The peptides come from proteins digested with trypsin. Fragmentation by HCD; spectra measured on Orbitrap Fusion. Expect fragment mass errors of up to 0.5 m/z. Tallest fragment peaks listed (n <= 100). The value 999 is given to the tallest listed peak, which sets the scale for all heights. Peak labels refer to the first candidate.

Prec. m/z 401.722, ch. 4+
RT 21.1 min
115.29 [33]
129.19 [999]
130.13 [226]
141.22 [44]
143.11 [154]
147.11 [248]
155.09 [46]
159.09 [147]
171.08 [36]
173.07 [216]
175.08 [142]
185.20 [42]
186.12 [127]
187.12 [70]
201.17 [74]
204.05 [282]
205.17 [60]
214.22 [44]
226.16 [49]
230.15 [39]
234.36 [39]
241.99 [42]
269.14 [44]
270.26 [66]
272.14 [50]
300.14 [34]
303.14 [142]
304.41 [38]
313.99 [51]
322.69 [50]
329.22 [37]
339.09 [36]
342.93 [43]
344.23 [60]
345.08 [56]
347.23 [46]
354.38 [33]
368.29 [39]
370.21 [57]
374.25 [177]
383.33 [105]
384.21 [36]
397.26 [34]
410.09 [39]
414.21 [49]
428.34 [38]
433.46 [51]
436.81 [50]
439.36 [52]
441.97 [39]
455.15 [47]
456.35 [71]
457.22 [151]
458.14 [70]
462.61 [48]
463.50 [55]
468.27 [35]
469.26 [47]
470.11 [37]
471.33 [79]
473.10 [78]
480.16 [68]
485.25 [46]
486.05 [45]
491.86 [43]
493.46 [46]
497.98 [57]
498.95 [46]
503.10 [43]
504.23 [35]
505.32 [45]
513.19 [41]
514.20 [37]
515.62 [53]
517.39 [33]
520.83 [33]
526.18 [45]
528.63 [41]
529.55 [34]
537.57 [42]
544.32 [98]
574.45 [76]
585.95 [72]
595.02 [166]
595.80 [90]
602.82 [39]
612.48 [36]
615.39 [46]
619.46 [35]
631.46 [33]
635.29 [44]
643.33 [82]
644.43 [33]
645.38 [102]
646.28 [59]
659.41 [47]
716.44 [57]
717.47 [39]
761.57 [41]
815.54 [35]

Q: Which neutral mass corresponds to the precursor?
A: The m/z less the proton mass (1.00728), all multiplied by 4, is 1602.859 Da.

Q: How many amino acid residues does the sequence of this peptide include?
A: It has 17 residues.

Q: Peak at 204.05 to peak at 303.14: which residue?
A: The match is valine (V): gap 99.09, residue mass 99.07.

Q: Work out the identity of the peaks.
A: 129.19: y1-H2O, 147.11: y1, 175.08: b2, 186.12: y2-H2O, 204.05: y2, 303.14: y3, 374.25: y4, 517.39: b5, 544.32: y12++, 595.02: y13++, 645.38: y7 or b7, 716.44: y8

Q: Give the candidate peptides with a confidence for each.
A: SSLKTGADKAAAEAVGK (secure)